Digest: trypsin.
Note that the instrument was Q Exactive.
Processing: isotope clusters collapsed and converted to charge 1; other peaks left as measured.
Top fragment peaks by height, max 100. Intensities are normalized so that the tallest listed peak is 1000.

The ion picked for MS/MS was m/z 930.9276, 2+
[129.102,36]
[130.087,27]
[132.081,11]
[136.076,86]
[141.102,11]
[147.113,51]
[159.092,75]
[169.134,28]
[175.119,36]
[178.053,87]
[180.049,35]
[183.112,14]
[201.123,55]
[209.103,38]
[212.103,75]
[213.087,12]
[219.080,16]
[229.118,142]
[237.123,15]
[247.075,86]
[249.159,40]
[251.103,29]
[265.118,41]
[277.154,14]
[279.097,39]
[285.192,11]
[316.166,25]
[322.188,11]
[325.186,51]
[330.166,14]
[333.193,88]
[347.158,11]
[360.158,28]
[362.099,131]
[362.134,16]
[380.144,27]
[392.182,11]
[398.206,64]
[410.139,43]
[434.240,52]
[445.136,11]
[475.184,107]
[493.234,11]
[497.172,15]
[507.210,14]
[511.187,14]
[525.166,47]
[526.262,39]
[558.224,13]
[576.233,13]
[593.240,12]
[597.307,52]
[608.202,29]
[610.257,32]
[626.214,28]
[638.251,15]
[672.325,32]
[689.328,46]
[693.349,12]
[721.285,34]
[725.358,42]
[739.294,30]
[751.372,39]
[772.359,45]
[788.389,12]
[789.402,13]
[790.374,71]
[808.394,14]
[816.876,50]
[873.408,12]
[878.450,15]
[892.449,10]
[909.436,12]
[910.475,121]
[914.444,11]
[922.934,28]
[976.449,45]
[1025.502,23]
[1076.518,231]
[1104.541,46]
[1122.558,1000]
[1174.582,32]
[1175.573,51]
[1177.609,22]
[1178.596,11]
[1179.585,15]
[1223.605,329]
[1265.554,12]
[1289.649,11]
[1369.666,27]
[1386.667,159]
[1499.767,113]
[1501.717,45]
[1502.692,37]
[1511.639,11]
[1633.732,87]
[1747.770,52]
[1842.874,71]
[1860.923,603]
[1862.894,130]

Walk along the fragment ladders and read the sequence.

Precursor m/z = 930.9276, charge = 2+, neutral mass = 1859.841 Da.

The y-ion series, read from the C-terminus, with a start of 19.018 (water plus a proton):
y1 147.113: +128.095 = K
y2 333.193: +186.080 = W
y3 434.240: +101.047 = T
y4 597.307: +163.067 = Y
y5 725.358: +128.051 = Q
y6 910.475: +185.117 = K(+57.02)
y7 1025.502: +115.027 = D
y8 1122.558: +97.056 = P
y9 1223.605: +101.047 = T
y10 1386.667: +163.062 = Y
y ion 1747.770: +361.103 = a stretch that the mass alone does not identify
Gap from the last y ion to MH+: 113.08 = L/I

The b ions, taken from the N-terminus, build up from a proton (1.007):
b2 229.118: +228.111 = possibly D + L/I, or E + V, or M + P
b3 360.158: +131.040 = M
b4 475.184: +115.026 = D
b5 638.251: +163.067 = Y
b6 739.294: +101.043 = T

Given the precursor mass, the b ion at 229.118 and the y ion at 1747.770 break bonds that are 115.03 apart: D

This spectrum was matched to IDMDYTPDK(+57.02)QYTWK, which has a computed mass of 1859.840 Da. These steps cannot tell L from I.

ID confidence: high
Fragment ions: {"129.102": "y1-H2O", "130.087": "y1-NH3", "136.076": "Imm-Y", "147.113": "y1", "159.092": "Imm-W", "201.123": "a2", "213.087": "internal PD", "219.080": "internal DM-CO", "229.118": "b2", "237.123": "internal YT-CO", "247.075": "internal DM", "251.103": "internal DY-CO", "265.118": "internal YT", "279.097": "internal DY", "316.166": "y2-NH3", "333.193": "y2", "360.158": "b3", "362.099": "internal DMD", "362.134": "internal DYT-H2O", "380.144": "internal DYT", "398.206": "internal PDK(+57.02)", "410.139": "internal MDY", "434.240": "y3", "475.184": "b4", "511.187": "internal MDYT", "525.166": "internal DMDY", "526.262": "internal PDK(+57.02)Q", "597.307": "y4", "610.257": "a5", "638.251": "b5", "689.328": "internal PDK(+57.02)QY", "721.285": "b6-H2O", "725.358": "y5", "739.294": "b6", "790.374": "internal PDK(+57.02)QYT", "816.876": "y12++", "910.475": "y6", "1025.502": "y7", "1104.541": "y8-H2O", "1122.558": "y8", "1223.605": "y9", "1369.666": "y10-NH3", "1386.667": "y10", "1501.717": "y11", "1511.639": "b12-NH3", "1747.770": "y13"}